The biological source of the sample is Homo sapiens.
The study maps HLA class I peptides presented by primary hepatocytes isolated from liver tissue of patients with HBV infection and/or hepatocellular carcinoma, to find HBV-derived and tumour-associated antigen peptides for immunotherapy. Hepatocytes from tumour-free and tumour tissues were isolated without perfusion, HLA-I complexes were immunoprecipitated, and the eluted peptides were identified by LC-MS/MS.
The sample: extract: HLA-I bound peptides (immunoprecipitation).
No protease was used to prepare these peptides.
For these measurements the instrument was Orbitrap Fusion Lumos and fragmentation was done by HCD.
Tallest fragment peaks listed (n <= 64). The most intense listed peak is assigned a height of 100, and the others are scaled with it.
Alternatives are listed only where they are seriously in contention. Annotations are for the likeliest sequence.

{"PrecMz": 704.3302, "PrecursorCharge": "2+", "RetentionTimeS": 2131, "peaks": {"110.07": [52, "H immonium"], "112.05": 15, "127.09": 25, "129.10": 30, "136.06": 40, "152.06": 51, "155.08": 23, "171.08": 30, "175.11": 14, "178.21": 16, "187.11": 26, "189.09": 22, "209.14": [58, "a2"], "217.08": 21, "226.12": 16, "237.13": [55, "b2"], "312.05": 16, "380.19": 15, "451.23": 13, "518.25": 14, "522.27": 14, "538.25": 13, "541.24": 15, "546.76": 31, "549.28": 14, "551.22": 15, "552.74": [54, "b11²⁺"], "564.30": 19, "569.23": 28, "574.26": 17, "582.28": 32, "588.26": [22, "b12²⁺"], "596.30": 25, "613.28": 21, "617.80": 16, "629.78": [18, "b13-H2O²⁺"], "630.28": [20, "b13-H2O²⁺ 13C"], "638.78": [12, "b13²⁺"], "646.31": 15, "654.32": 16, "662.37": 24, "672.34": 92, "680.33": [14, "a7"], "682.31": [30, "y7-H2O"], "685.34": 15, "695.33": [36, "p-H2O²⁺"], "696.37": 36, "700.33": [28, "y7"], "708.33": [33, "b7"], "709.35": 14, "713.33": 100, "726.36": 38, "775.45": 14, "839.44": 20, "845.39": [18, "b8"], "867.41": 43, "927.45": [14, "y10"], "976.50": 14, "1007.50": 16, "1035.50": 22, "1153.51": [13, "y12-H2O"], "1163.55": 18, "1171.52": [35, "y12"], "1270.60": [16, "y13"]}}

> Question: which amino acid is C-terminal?
Leucine or isoleucine, written L/I.

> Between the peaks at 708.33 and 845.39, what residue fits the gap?
Difference 137.06, in line with histidine (H) (residue mass 137.06).

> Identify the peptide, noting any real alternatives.
HVEDAGVHSGDATL
Estimated probability: 0.99